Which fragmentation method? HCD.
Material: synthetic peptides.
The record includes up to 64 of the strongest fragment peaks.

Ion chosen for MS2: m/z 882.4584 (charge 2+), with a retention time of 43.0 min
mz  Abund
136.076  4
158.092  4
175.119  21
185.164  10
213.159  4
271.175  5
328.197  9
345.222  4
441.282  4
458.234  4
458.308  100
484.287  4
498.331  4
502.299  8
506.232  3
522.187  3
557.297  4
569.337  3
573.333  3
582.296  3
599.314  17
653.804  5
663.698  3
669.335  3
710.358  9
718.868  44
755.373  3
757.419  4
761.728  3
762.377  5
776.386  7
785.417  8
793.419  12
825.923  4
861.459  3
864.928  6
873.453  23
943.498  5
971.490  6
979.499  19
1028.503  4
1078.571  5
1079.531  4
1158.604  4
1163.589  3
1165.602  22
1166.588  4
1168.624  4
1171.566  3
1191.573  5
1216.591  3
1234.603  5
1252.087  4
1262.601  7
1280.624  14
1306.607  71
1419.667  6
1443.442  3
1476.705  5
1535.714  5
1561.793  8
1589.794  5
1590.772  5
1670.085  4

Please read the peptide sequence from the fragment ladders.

Neutral precursor mass: 1762.902 Da, from m/z 882.4584 at charge 2+.

y series, C-terminal end first, starting from the mass of water plus a proton (19.018):
y1 175.119: +156.101 = R
y3 345.222: +170.103 = a gap, perhaps A + V, or G + L/I
y4 458.308: +113.086 = L/I
y5 573.333: +115.025 = D
y7 793.419: +220.086 = a gap, perhaps G + Y
y8 979.499: +186.080 = W
y9 1078.571: +99.072 = V
y10 1165.602: +87.031 = S
y11 1280.624: +115.022 = D
Remainder from the last y ion to MH+: 483.29 = a stretch of undetermined residues

Reading the b ions from the N-terminus, with a proton (1.007) as the start:
b2 213.159: +212.152 = a gap, perhaps L/I + V
b4 484.287: +271.128 = a gap, perhaps D + R
b5 599.314: +115.027 = D
b7 785.417: +186.103 = a gap, perhaps S + V
b8 971.490: +186.073 = W
b9 1028.503: +57.013 = G
b10 1191.573: +163.070 = Y
b11 1306.607: +115.034 = D
b13 1476.705: +170.098 = a gap, perhaps A + V, or G + L/I
b14 1589.794: +113.089 = L/I
Remaining mass between the last b ion and MH+ - H2O: 156.10 = R

The complement of y 345.222 lies 57.01 from b 1476.705: G

Sequence with mass gaps: (212.152 Da)(271.128 Da)DSVWGYDLGLR. Each L may be isoleucine.

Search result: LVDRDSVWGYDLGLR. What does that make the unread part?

LV weighs 212.152, for the gap of 212.152.
DR weighs 271.128, for the gap of 271.128.
Its calculated mass is 1762.900 Da, and the precursor gives 1762.902.

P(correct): 0.99
Fragment assignments: 175.119 y1, 345.222 y3, 458.308 y4, 573.333 y5, 793.419 y7, 979.499 y8, 1078.571 y9, 1165.602 y10, 1280.624 y11, 718.868 y12++, 776.386 y13++, 825.923 y14++, 213.159 b2, 484.287 b4, 599.314 b5, 785.417 b7, 971.490 b8, 1028.503 b9, 1191.573 b10, 1306.607 b11, 653.804 b11++, 1419.667 b12, 710.358 b12++, 1476.705 b13, 1589.794 b14, 158.092 y1-NH3, 271.175 y2-NH3, 328.197 y3-NH3, 441.282 y4-NH3, 1262.601 y11-H2O, 582.296 b5-NH3, 185.164 a2, 757.419 a7, 943.498 a8, 1163.589 a10, 1561.793 a14, 873.453 precursor-H2O++, 458.234 int. RDSV, 136.076 imm. Y